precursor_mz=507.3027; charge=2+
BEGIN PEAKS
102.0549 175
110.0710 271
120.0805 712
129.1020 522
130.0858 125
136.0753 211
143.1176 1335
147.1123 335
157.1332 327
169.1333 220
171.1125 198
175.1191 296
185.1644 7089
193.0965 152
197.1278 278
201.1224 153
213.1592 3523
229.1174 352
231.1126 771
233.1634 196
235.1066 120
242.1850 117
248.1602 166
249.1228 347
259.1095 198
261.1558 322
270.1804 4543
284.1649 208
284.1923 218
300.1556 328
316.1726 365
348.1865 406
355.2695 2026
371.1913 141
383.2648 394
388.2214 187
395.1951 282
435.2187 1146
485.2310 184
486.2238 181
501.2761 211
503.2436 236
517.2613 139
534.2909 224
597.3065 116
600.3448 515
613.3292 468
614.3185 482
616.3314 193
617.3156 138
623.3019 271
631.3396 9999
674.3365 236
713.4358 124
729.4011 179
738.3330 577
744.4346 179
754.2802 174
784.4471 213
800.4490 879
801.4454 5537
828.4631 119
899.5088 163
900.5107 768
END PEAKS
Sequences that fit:
#1 LVGIPVSSNK	tentative
#2 IVGIPVSSNK	tentative
These differ only by I and L, which have the same mass.
Peak labels for the leading candidate: 129.10 is y(1)-18, 130.09 is y(1)-17, 143.12 is int. GI-28, 147.11 is y(1), 169.13 is int. PV-28, 171.11 is int. GI, 185.16 is a(2), 197.13 is int. PV, 213.16 is b(2), 242.19 is a(3), 261.16 is y(2), 270.18 is b(3), 316.17 is y(6)^2+, 348.19 is y(3), 355.27 is a(4), 371.19 is int. PVSS, 383.26 is b(4), 435.22 is y(4), 485.23 is int. PVSSN, 517.26 is y(5)-17, 534.29 is y(5), 613.33 is y(6)-18, 614.32 is y(6)-17, 631.34 is y(6), 801.45 is y(8), 900.51 is y(9)

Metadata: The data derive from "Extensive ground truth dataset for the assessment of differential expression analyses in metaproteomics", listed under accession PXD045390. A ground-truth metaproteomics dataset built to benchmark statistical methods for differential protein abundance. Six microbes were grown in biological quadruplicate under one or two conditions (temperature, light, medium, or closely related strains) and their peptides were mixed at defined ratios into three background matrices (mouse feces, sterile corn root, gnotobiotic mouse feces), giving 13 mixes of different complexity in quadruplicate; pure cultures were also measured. Digestion was done with trypsin. Recorded with HCD fragmentation (instrument: Orbitrap Exploris 480).